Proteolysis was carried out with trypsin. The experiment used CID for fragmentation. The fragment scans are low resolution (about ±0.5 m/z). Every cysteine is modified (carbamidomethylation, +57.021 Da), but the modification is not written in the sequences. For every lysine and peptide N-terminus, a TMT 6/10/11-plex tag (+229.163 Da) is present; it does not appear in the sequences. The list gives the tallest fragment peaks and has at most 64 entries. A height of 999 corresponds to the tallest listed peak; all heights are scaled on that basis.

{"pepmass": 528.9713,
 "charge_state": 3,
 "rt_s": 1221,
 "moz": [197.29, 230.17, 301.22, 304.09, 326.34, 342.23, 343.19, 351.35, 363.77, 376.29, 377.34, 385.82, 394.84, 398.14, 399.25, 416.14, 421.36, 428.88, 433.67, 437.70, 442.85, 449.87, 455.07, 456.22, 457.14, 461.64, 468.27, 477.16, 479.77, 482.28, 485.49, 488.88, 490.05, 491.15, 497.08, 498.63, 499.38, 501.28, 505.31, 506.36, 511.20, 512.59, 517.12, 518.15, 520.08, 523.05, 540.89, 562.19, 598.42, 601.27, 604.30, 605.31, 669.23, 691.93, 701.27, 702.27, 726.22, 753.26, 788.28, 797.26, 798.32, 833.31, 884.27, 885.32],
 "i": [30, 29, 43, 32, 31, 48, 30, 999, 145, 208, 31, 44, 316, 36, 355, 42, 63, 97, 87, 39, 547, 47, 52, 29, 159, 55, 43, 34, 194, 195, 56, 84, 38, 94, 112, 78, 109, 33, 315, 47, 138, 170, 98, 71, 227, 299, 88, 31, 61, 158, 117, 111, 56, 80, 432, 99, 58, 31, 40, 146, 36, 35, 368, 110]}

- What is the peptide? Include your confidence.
  AAPEAGASPVEK, 99%

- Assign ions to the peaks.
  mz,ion
351.35,y4 2+
442.85,b8 2+
701.27,y4
884.27,b8
399.25,b7 2+
394.84,y5 2+
505.31,y2
523.05,precursor-H2O 3+
376.29,y1
482.28,b9-H2O 2+
797.26,b7
363.77,b6 2+
604.30,y3
885.32,b8 isotope
702.27,y4 isotope
491.15,b9 2+
540.89,b10 2+
433.67,b8-H2O 2+
726.22,b6
669.23,b5
506.36,y2 isotope
301.22,b1
788.28,y5
798.32,b7 isotope
377.34,y1 isotope

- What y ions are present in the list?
  y1, y2, y3, y4 and y5.